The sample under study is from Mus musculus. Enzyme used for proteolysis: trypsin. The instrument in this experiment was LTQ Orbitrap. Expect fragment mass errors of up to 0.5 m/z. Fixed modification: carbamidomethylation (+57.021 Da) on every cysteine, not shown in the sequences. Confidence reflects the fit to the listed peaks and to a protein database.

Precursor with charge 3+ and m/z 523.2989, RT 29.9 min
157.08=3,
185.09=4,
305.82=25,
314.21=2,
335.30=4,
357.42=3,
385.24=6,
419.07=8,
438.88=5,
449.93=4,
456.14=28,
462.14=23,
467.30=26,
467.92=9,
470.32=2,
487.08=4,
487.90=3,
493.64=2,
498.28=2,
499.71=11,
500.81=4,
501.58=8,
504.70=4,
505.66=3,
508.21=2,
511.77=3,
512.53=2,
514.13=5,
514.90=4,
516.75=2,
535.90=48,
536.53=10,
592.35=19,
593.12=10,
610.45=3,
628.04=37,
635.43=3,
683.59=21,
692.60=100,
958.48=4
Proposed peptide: AIEALHGHELR(+6)PGR(+6), probability 0.99
PTMs: a heavy SILAC label on R11 and a heavy SILAC label on R14; Molecular formula: C55[13C]12H110N24O19; Precursor mass error: -2.1 ppm; Share of listed intensity explained: 84%; Cleavages seen: 10 of 13; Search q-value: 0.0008; Precursor neutral mass: 1566.875 Da
Explained peaks:
- 157.08: a2
- 185.09: b2
- 305.82: y5^2
- 314.21: b3
- 335.30: y3
- 385.24: b4
- 419.07: y11^3
- 438.88: y7^2
- 456.14: y12-H2O^3
- 462.14: y12^3
- 467.30: y8^2
- 498.28: b5
- 499.71: y13^3
- 535.90: y9^2
- 536.53: b10^2
- 592.35: y10^2 or y5-H2O
- 610.45: y5
- 628.04: y11^2
- 635.43: b6
- 683.59: y12-H2O^2
- 692.60: y12^2
- 958.48: b9